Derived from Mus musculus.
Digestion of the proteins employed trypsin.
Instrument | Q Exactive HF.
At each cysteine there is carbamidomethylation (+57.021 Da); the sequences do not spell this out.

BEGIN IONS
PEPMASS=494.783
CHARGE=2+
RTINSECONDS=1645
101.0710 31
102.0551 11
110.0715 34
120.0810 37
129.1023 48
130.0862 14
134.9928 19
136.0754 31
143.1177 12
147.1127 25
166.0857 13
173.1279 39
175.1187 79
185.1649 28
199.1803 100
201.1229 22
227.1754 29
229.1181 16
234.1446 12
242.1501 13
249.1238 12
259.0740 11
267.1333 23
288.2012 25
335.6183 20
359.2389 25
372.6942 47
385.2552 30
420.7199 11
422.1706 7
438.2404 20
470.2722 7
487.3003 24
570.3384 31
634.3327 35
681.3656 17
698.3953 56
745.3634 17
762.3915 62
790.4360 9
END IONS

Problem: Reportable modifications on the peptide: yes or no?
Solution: Yes, the peptide has oxidation on M4.

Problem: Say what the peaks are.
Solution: 175.1187 y1; 288.2012 y2; 359.2389 y3; 487.3003 y4; 634.3327 y5; 762.3915 y6; 438.2404 y7^2; 227.1754 b2; 470.2722 y4-NH3; 570.3384 y5-CH4SO; 698.3953 y6-CH4SO; 745.3634 y6-NH3; 199.1803 a2; 101.0710 imm Q

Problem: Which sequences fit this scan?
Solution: LLQM[Oxidation]QALR (confidence 99%)

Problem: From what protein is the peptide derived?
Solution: Focadhesin (Focad, A2AKG8), residues 108 to 115.

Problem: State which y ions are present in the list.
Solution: y1, y2, y3, y4, y5, y6 and y7.

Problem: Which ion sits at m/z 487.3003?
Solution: The peak at m/z 487.3003 is assigned to y4, which represents the last 4 residues (QALR), charge 1+.